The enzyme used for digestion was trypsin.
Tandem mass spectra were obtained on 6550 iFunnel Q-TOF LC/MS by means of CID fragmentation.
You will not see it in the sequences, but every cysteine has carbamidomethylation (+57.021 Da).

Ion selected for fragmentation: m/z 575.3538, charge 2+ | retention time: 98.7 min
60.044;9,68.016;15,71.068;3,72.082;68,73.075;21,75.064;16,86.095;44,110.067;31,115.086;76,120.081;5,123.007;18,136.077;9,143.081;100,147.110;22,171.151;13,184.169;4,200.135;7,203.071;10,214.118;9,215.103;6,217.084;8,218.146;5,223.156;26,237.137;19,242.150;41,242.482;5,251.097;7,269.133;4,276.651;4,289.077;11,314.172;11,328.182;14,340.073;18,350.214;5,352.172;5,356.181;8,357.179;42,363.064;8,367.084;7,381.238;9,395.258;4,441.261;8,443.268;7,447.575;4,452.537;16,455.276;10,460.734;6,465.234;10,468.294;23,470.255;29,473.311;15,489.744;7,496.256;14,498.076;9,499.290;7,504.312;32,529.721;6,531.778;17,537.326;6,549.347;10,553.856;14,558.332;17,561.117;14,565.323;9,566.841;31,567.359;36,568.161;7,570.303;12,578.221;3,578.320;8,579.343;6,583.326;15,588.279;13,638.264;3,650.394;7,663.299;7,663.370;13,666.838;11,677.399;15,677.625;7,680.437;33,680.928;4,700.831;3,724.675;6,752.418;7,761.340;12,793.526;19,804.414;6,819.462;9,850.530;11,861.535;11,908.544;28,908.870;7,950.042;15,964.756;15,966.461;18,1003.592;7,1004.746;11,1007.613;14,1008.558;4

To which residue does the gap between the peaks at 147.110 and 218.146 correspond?
Spacing 71.036 -> alanine (A), residue mass 71.037.

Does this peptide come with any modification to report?
Yes. The peptide carries the following: carbamylation on the N-terminus.

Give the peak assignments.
[(143.081, "b1"), (115.086, "a1"), (72.082, "imm(V)"), (86.095, "imm(L/I)"), (357.179, "b3"), (242.150, "b2"), (567.359, "y5"), (680.437, "y6"), (504.312, "y9(2+)"), (566.841, "p-NH3(2+)"), (470.255, "b4"), (908.544, "y8"), (468.294, "y4"), (147.110, "y1"), (793.526, "y7"), (328.182, "VDL internal"), (1007.613, "y9"), (565.323, "b5-H2O"), (819.462, "b7"), (1003.592, "b9"), (215.103, "VD internal"), (350.214, "IVH internal"), (218.146, "y2")]

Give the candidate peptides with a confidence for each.
(+43.01)-VVDLIVHIAK
Estimated probability: 0.90
Lower-ranked matches: none found

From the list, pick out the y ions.
y1, y2, y4, y5, y6, y7, y8 and y9.